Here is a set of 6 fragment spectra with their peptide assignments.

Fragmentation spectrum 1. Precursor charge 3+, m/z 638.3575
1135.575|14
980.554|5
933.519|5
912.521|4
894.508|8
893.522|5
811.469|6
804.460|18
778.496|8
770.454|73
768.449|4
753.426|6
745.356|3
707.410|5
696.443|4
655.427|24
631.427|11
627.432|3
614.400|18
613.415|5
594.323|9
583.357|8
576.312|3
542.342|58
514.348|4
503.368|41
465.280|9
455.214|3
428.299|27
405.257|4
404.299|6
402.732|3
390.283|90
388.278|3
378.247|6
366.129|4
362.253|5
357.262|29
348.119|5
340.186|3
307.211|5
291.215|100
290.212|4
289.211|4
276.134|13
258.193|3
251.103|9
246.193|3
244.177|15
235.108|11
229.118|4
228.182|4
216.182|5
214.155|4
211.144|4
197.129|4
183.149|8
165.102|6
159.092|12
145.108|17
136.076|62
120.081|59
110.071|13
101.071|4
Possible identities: {"[+144.1021]-VIANLDYSDFQIVK[+144.1021]": "99%"}
Intensity explained: 78% | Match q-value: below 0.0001 | Neutral mass: 1912.051 Da | Residues whose order the peaks leave open: none
Assignments: 101.07 imm Q, 120.08 imm F, 136.08 imm Y, 145.11 tag ion, 216.18 a1, 229.12 int. LD, 244.18 b1, 251.10 int. YS, 276.13 int. FQ, 291.22 y1, 348.12 int. DYS-18, 357.26 b2, 366.13 int. DYS, 390.28 y2, 428.30 b3, 503.37 y3, 514.35 a4, 542.34 b4, 613.42 y4-18, 614.40 y4-17, 627.43 a5, 631.43 y4, 655.43 b5, 753.43 b6-17, 770.45 b6, 778.50 y5, 893.52 y6, 933.52 b7, 980.55 y7, 1135.58 b9

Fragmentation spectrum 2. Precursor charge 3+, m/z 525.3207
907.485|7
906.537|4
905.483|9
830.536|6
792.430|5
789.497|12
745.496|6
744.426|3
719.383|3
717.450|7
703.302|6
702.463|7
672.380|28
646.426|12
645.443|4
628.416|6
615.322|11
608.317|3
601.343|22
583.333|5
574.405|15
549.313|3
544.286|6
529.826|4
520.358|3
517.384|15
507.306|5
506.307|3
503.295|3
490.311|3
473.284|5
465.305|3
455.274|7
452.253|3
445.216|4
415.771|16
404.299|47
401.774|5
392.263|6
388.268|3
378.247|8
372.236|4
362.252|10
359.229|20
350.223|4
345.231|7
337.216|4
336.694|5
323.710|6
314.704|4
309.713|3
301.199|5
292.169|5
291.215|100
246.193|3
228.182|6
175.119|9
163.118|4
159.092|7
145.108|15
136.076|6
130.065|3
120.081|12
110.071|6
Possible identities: {"[+144.1021]-AVGTQALSGAGLLK[+144.1021]": "99%"}
Intensity explained: 50% | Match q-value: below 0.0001 | Neutral mass: 1572.940 Da | Residues whose order the peaks leave open: A1-G3
Assignments: 145.11 tag ion, 291.22 y1, 372.24 b3, 404.30 y2, 455.27 b4-18, 473.28 b4, 517.38 y3, 574.41 y4, 583.33 b5-18, 601.34 b5, 628.42 y5-17, 645.44 y5, 672.38 b6, 702.46 y6, 789.50 y7

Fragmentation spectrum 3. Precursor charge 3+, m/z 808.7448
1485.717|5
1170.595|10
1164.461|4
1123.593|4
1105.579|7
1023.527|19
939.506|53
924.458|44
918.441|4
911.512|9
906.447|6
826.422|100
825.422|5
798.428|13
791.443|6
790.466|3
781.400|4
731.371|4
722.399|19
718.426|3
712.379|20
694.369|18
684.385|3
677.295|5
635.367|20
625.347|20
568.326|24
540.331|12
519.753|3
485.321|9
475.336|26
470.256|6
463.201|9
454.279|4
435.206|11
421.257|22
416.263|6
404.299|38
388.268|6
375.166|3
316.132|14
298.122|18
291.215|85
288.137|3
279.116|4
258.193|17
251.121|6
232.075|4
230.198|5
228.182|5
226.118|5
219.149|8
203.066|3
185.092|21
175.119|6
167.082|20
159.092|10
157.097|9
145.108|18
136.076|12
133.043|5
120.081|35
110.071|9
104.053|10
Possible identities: {"[+144.1021]-IYFGSNIPSMFVDSSC[+57.0215]ALK[+144.1021]": "99%"}
Intensity explained: 86% | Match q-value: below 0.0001 | Neutral mass: 2423.213 Da | Residues whose order the peaks leave open: P8-S9, D13-S14
Assignments: 104.05 imm M, 120.08 imm F, 133.04 imm C(cam), 136.08 imm Y, 145.11 tag ion, 157.10 int. PS-28, 167.08 int. PS-18, 185.09 int. PS, 203.07 int. DS, 230.20 a1, 232.08 int. C[+57.0215]A, 251.12 int. MF-28, 258.19 b1, 279.12 int. MF, 291.22 y1, 298.12 int. PSM-18, 316.13 int. PSM, 404.30 y2, 421.26 b2, 463.20 int. PSMF, 475.34 y3, 540.33 a3, 568.33 b3, 625.35 b4, 635.37 y4, 677.30 int. PSMFVD, 684.39 a5, 694.37 b5-18, 712.38 b5, 722.40 y5, 798.43 a6, 826.42 b6, 906.45 y7-18, 911.51 a7, 924.46 y7, 939.51 b7, 1023.53 y8, 1105.58 b9-18, 1123.59 b9, 1170.60 y9, 1485.72 y12

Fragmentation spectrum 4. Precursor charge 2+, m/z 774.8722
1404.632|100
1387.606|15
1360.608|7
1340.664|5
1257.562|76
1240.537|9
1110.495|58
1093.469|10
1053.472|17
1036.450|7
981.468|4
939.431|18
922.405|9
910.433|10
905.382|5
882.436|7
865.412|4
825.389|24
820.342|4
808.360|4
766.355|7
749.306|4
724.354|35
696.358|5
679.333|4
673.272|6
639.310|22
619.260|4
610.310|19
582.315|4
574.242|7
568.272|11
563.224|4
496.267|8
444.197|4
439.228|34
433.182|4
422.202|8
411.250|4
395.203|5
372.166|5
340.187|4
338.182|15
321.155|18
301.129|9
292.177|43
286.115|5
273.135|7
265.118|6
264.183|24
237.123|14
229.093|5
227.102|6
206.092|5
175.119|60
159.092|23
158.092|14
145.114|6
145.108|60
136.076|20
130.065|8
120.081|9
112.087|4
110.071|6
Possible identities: {"[+144.1021]-FFGNNWAETYR": "99%"}
Intensity explained: 71% | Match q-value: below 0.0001 | Neutral mass: 1547.730 Da | Residues whose order the peaks leave open: F2-G3
Assignments: 112.09 imm R-17, 120.08 imm F, 136.08 imm Y, 145.11 tag ion, 158.09 y1-17, 159.09 imm W, 175.12 y1, 229.09 int. NN, 237.12 int. TY-28, 264.18 a1, 265.12 int. TY, 273.14 int. NW-28, 286.12 int. GNN, 292.18 b1, 301.13 int. NW, 321.16 y2-17, 338.18 y2, 372.17 int. NWA, 411.25 a2, 422.20 y3-17, 433.18 int. FGNN, 439.23 y3, 496.27 b3, 568.27 y4, 582.32 a4, 610.31 b4, 639.31 y5, 696.36 a5, 724.35 b5, 766.36 precursor-17^2, 808.36 y6-17, 825.39 y6, 882.44 a6, 910.43 b6, 922.41 y7-17, 939.43 y7, 981.47 b7, 1036.45 y8-17, 1053.47 y8, 1240.54 y10-17, 1257.56 y10

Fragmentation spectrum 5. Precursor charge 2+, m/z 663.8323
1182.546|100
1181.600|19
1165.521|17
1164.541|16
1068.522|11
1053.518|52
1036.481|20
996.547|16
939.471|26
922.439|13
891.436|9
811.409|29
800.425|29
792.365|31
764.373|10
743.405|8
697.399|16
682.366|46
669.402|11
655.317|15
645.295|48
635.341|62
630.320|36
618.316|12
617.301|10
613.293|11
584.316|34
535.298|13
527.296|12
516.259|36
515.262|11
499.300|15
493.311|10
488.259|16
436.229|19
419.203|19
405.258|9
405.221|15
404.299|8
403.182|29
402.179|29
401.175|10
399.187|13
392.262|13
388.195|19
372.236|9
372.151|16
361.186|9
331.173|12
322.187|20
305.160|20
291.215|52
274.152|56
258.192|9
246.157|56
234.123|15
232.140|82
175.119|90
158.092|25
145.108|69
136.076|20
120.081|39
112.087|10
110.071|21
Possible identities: {"[+144.1021]-ENQEFVNFR": "99%"}
Intensity explained: 51% | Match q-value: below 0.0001 | Neutral mass: 1325.650 Da | Residues whose order the peaks leave open: none
Assignments: 112.09 imm R-17, 120.08 imm F, 145.11 tag ion, 158.09 y1-17, 175.12 y1, 246.16 a1, 274.15 b1, 305.16 y2-17, 322.19 y2, 361.19 int. FVN, 372.15 int. NQE, 388.20 b2, 419.20 y3-17, 436.23 y3, 488.26 a3, 516.26 b3, 535.30 y4, 617.30 a4, 645.30 b4, 655.32 precursor-17^2, 682.37 y5, 764.37 a5, 792.37 b5, 811.41 y6, 891.44 b6, 922.44 y7-17, 939.47 y7, 1036.48 y8-17, 1053.52 y8

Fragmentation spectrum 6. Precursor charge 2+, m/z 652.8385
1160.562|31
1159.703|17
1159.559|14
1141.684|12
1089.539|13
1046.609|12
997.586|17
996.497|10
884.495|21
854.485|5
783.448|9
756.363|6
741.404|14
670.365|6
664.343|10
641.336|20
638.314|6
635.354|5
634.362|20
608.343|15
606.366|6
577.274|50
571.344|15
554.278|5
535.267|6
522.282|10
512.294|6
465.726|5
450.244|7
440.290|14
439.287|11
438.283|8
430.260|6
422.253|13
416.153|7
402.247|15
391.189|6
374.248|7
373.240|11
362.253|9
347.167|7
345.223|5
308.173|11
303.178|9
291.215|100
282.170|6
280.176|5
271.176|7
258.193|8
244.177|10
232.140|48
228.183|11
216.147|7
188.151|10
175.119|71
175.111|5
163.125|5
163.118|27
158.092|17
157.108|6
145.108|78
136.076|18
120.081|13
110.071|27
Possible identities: {"[+144.1021]-ASFVDEHTVR": "99%"}
Intensity explained: 32% | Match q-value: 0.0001 | Neutral mass: 1303.662 Da | Residues whose order the peaks leave open: T8-V9
Assignments: 110.07 imm H, 120.08 imm F, 145.11 tag ion, 157.11 y1-18, 158.09 y1-17, 175.12 y1, 188.15 a1, 216.15 b1, 303.18 b2, 422.25 a3, 450.24 b3, 465.73 b7^2, 512.29 y4, 641.34 y5, 664.34 b5, 756.36 y6, 1089.54 y9

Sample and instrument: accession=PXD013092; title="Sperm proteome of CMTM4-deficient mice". The sample under study is from Mus musculus. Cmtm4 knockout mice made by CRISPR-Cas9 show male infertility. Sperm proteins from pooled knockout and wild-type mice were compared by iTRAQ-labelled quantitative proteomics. Recorded for this sample: material: sperm; itraq mix: Cmtm4 knockout and wild type. Peptides were generated by digestion with trypsin. Mass spectrometer: Q Exactive.